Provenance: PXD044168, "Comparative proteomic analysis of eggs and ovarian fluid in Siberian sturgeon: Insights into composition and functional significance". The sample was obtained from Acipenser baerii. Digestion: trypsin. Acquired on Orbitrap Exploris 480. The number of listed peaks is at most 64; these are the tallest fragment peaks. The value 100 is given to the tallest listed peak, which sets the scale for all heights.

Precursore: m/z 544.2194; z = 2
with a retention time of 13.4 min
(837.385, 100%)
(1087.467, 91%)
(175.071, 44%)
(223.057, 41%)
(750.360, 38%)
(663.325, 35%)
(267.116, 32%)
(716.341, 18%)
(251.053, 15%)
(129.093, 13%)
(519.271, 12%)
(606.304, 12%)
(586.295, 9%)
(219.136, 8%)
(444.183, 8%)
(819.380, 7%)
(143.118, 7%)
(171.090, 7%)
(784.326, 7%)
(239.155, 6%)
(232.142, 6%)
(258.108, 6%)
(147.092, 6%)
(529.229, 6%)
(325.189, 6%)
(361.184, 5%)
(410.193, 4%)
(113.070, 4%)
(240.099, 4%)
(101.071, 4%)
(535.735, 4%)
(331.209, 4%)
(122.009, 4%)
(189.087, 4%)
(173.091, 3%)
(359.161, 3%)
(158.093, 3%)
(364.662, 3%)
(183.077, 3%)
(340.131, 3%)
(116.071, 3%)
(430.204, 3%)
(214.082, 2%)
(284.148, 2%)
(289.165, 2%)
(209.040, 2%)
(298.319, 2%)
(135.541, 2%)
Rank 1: TC[+45.9877]SSGSGMVGR (confidence 0.99)
Modifications: methylthio (MMTS) blocking on C2
Molecular formula: C39H70N14O16S3
Monoisotopic mass: 1086.4256 Da
Precursor mass error: -1.3 ppm
Bond coverage: 7 of 10
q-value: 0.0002
Stretches of unproven order: T1-C2, G7-M8, G10-R11
Peak annotations:
mz,ion
232.14,y2
331.21,y3
519.27,y5
606.30,y6
663.33,y7
750.36,y8
837.39,y9
251.05,b2
158.09,y1-NH3
819.38,y9-H2O
410.19,y9-H2O 2+
223.06,a2
175.07,internal SS